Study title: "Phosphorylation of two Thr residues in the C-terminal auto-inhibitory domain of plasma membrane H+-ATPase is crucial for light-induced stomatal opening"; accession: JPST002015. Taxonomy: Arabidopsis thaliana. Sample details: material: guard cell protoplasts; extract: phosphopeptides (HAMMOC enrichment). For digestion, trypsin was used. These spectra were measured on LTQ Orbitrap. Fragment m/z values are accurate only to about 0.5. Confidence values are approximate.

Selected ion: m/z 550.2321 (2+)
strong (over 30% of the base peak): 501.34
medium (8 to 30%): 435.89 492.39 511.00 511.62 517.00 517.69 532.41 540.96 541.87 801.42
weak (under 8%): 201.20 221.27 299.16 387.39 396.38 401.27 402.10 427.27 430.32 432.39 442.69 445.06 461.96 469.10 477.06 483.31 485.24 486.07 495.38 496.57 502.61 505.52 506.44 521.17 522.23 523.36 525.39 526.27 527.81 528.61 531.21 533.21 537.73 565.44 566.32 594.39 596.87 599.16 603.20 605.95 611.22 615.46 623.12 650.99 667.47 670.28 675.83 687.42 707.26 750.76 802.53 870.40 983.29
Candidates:
1. RGSEANWS(+79.97)L - 0.95
Modified residues: phosphorylation on S8
Molecular formula: C43H67N14O18P
Monoisotopic mass: 1098.4495 Da
Matched intensity: 18%
Bond coverage: 3 of 8
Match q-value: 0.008
Measured neutral mass: 1098.450 Da
Stretches of unproven order: R1-E4, A5-N6, S8-L9
Labelled peaks: y2 +S(+79.97)L (299.16), y3 +W (485.24), y5 +AN (670.28), b4 (430.32), b6 +AN (615.46), b7 +W (801.42), y2-H3PO4 (201.20), y3-H3PO4 (387.39), b5-H2O (483.31), b8-H3PO4 (870.40), b8-H3PO4++ (435.89), precursor-H2O++ (540.96), b7 M+1 (802.53)